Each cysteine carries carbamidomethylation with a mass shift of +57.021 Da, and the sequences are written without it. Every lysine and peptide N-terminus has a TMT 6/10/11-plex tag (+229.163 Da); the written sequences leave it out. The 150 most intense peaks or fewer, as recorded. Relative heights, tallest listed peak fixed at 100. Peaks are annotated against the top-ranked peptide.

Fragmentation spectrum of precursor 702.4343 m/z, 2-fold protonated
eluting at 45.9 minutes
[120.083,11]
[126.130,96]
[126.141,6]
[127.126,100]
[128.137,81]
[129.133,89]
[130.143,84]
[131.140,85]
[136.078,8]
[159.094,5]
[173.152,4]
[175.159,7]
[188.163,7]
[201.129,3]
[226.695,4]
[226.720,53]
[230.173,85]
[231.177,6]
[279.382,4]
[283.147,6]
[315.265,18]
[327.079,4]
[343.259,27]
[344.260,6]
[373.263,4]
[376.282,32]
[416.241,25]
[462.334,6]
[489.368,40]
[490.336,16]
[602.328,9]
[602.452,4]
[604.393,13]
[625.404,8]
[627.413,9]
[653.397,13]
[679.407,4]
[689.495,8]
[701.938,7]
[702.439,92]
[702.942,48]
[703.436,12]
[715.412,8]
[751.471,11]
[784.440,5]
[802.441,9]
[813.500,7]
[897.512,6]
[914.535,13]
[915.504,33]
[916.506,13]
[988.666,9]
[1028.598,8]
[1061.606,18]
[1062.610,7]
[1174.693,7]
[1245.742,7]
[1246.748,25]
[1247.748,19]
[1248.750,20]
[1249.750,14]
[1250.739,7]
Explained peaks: 120.083 is immonium F, 126.130 is tag reporter, 127.126 is tag reporter, 128.137 is tag reporter, 129.133 is tag reporter, 130.143 is tag reporter, 131.140 is tag reporter, 136.078 is immonium Y, 230.173 is tag ion, 231.177 is tag ion iso1, 315.265 is a1, 343.259 is b1, 344.260 is b1 iso1, 376.282 is y1, 462.334 is a2, 489.368 is y2, 490.336 is b2, 604.393 is y3, 625.404 is a3, 653.397 is b3, 702.439 is p++, 702.942 is p++ iso1, 703.436 is p++ iso2, 751.471 is y4, 897.512 is y5-NH3, 914.535 is y5, 915.504 is b5, 916.506 is b5 iso1, 1028.598 is b6, 1061.606 is y6, 1062.610 is y6 iso1
ID: LFYFDLK
Certainty: 99%
Modified residues: only the fixed ones; Molecular formula: C65[13C]8H108N10[15N]2O15; Precursor error: +19.5 ppm; Matched intensity: 78%; Bonds covered: 6 of 6; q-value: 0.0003; Precursor neutral mass: 1402.854 Da; Residues the ladder does not order: none

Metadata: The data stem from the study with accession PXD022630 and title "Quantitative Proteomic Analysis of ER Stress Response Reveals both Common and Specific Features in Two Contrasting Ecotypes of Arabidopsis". The specimen is from Arabidopsis thaliana. Recorded for this sample: material: whole seedlings. Digest: trypsin. Fragmentation: HCD; instrument: Q Exactive.